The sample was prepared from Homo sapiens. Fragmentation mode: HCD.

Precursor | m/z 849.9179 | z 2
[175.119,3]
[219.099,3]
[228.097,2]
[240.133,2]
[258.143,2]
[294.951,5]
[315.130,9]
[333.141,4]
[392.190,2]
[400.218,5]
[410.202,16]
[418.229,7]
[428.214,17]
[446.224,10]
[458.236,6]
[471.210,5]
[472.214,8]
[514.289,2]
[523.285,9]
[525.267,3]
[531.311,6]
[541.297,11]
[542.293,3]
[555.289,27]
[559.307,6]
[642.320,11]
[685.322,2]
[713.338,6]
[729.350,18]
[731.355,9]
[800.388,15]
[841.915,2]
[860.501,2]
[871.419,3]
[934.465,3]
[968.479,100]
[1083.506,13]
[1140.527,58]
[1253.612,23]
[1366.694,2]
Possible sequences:
#1 STGSLLGDPAASSPPGER [0.99]
PTMs: none
Formula: C70H115N21O28
Theoretical neutral mass: 1697.8220 Da
Precursor error: -0.5 ppm
Share of listed intensity explained: 82%
From protein: RNA polymerase II elongation factor ELL (ELL, P55199)
Neutral mass: 1697.821 Da
Residues whose order the peaks leave open: S1-S4, P15-E17
Fragment assignments: 175.119 = y1; 228.097 = b3-H2O; 240.133 = internal PAA; 258.143 = internal GSL; 315.130 = b4-H2O; 333.141 = b4; 418.229 = a5; 428.214 = b5-H2O; 446.224 = b5; 458.236 = y4; 531.311 = a6; 541.297 = b6-H2O; 555.289 = y5; 559.307 = b6; 642.320 = y6; 729.350 = y7; 731.355 = b8; 800.388 = y8; 871.419 = y9; 968.479 = y10; 1083.506 = y11; 1140.527 = y12; 1253.612 = y13; 1366.694 = y14